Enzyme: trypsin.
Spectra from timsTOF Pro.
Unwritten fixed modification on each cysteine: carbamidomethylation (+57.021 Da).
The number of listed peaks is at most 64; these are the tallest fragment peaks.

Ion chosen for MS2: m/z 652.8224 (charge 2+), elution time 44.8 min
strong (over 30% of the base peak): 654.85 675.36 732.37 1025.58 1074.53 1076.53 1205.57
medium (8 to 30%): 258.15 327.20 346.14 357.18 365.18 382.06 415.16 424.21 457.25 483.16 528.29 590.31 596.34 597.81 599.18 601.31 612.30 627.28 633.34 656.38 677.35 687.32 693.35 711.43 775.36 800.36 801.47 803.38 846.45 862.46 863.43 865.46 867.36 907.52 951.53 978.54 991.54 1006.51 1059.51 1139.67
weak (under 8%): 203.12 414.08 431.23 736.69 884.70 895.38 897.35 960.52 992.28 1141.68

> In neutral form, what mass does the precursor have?
Result 1303.630 Da; calc: (m/z − 1.00728) × 2.

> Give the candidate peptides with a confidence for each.
VMDNLGFAYFK [firm]

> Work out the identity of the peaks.
y3 at 457.25; y4 at 528.29; y5 at 675.36; y6 at 732.37; y9 at 1074.53; y10 at 1205.57; b3 at 346.14; a2 at 203.12

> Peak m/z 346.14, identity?
Identity of m/z 346.14: b3 - the first 3 residues (VMD), charge 1+.